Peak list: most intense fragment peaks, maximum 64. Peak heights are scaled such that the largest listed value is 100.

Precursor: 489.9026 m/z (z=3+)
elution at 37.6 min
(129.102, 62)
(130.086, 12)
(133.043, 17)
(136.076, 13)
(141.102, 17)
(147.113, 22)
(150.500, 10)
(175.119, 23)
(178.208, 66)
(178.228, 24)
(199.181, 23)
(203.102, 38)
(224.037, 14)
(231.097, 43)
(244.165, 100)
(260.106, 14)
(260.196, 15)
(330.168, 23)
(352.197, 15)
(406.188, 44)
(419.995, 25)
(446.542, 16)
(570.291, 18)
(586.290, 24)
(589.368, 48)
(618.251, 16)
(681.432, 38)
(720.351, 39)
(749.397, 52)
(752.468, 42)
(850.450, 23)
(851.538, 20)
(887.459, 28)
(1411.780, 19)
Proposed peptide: TEVC[+57.0215]QTC[+57.0215]SK[+114.0429]LK
Estimated confidence: 0.99
Formula: C58H102N18O22S2
Theoretical neutral mass: 1466.6857 Da
Mass error: +0.2 ppm
Explained intensity: 37%
Protein match: Pre-mRNA-splicing factor RBM22 (RBM22, Q9NW64)
Species: Homo sapiens
Residues whose order the peaks leave open: T1-E2, C4-Q5, S8-K9
Matched peaks:
(129.102, 62) "y1-H2O"
(130.086, 12) "y1-NH3"
(133.043, 17) "imm C(cam)"
(136.076, 13) "?"
(141.102, 17) "?"
(147.113, 22) "y1"
(150.500, 10) "?"
(175.119, 23) "?"
(178.208, 66) "?"
(178.228, 24) "?"
(199.181, 23) "?"
(203.102, 38) "a2"
(224.037, 14) "?"
(231.097, 43) "b2"
(244.165, 100) "?"
(260.106, 14) "?"
(260.196, 15) "y2"
(330.168, 23) "b3"
(352.197, 15) "?"
(406.188, 44) "?"
(419.995, 25) "?"
(446.542, 16) "?"
(570.291, 18) "?"
(586.290, 24) "?"
(589.368, 48) "y4"
(618.251, 16) "b5"
(681.432, 38) "?"
(720.351, 39) "?"
(749.397, 52) "y5"
(752.468, 42) "?"
(850.450, 23) "y6"
(851.538, 20) "?"
(887.459, 28) "?"
(1411.780, 19) "?"

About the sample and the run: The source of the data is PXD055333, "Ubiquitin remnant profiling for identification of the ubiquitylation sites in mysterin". The sample analysed here came from Homo sapiens. Sample details: strain: HEK293T; material: cells; genotype: mysterin RING finger mutant (H4014N) overexpression; extract: K-ε-GG ubiquitin remnant peptide enrichment. The digest was prepared with trypsin. The measurements used Orbitrap Fusion Lumos as the mass spectrometer and HCD for fragmentation.